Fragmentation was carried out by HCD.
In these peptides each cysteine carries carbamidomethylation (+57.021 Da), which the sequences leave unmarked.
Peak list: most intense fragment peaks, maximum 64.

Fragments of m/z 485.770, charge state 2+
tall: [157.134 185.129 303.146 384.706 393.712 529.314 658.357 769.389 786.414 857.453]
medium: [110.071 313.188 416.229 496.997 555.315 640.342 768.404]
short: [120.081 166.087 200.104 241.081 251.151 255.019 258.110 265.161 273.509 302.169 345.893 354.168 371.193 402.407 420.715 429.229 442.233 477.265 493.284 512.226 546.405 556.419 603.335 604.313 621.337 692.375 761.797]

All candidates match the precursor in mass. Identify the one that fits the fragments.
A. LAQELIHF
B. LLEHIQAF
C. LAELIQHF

A: LAQELIHF. Matched fragment ions of the b and y series: 14 for A, 4 for B and 7 for C.

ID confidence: 0.90
Assignments: 166.09 is y1 | 303.15 is y2 | 416.23 is y3 | 529.31 is y4 | 265.16 is y4²⁺ | 658.36 is y5 | 786.41 is y6 | 393.71 is y6²⁺ | 857.45 is y7 | 429.23 is y7²⁺ | 185.13 is b2 | 313.19 is b3 | 442.23 is b4 | 555.32 is b5 | 640.34 is y5-H2O | 768.40 is y6-H2O | 769.39 is y6-NH3 | 384.71 is y6-H2O²⁺ | 420.72 is y7-NH3²⁺ | 157.13 is a2 | 200.10 is int AQ | 251.15 is int IH | 258.11 is int QE | 371.19 is int QEL | 110.07 is Imm-H | 120.08 is Imm-F